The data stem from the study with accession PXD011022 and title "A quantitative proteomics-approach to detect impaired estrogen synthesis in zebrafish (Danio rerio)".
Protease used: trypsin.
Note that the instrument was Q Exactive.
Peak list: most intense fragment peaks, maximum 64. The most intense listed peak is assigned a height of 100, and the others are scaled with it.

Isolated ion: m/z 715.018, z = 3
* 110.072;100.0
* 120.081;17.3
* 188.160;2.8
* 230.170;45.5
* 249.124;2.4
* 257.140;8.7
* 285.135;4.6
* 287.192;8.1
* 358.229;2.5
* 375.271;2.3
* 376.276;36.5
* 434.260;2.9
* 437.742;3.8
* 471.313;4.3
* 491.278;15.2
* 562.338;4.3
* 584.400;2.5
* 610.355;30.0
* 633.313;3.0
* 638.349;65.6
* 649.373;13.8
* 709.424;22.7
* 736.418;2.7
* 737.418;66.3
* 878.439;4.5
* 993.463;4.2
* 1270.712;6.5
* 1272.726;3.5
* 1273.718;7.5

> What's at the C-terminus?
Lysine (K)

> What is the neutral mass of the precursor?
Result 2142.032 Da; calc: (m/z − 1.00728) × 3.

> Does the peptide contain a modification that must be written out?
Yes. Present: a TMT 6/10/11-plex tag on the N-terminus and a TMT 6/10/11-plex tag on K15.

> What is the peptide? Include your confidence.
(tmt)-GFGFVHFEDNDSADK(tmt)
Conf.: confident
Runners-up: none

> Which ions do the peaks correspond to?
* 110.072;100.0 Imm-H
* 120.081;17.3 Imm-F
* 188.160;2.8 unknown
* 230.170;45.5 whole tag
* 249.124;2.4 unknown
* 257.140;8.7 internal HF-CO
* 285.135;4.6 internal HF
* 287.192;8.1 b1
* 358.229;2.5 unknown
* 375.271;2.3 unknown
* 376.276;36.5 y1
* 434.260;2.9 b2
* 437.742;3.8 b6++
* 471.313;4.3 unknown
* 491.278;15.2 b3
* 562.338;4.3 y3
* 584.400;2.5 unknown
* 610.355;30.0 a4
* 633.313;3.0 b9++
* 638.349;65.6 b4
* 649.373;13.8 y4
* 709.424;22.7 a5
* 736.418;2.7 unknown
* 737.418;66.3 b5
* 878.439;4.5 y6
* 993.463;4.2 y7
* 1270.712;6.5 unknown
* 1272.726;3.5 unknown
* 1273.718;7.5 unknown

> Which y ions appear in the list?
y1, y3, y4, y6 and y7.